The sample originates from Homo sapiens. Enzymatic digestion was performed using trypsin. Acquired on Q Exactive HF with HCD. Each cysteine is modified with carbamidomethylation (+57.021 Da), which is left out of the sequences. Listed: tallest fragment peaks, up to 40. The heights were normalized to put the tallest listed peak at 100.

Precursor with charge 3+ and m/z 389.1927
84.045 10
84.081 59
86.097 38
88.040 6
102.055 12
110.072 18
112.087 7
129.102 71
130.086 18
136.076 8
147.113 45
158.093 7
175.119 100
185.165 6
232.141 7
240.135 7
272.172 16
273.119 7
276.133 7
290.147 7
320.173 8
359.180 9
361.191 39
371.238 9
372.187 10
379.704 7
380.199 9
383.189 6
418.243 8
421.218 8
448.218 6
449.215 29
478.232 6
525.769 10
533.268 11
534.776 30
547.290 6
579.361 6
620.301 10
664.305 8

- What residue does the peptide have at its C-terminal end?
  Arginine, R.

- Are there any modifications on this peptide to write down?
  No, nothing to report.

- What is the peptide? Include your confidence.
  #1 RYEPSDKDR - 99%

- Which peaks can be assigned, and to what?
  Imm-E-H2O 84.045 | Imm-K-NH3 84.081 | Imm-D 88.040 | Imm-E 102.055 | Imm-R-NH3 112.087 | Imm-Y 136.076 | y1-NH3 158.093 | y1 175.119 | y2-NH3 273.119 | y2 290.147 | b2 320.173 | y6^2+ 359.180 | p-H2O^3+ 383.189 | y3 418.243 | a3 421.218 | b3 449.215 | y4 533.268 | y5 620.301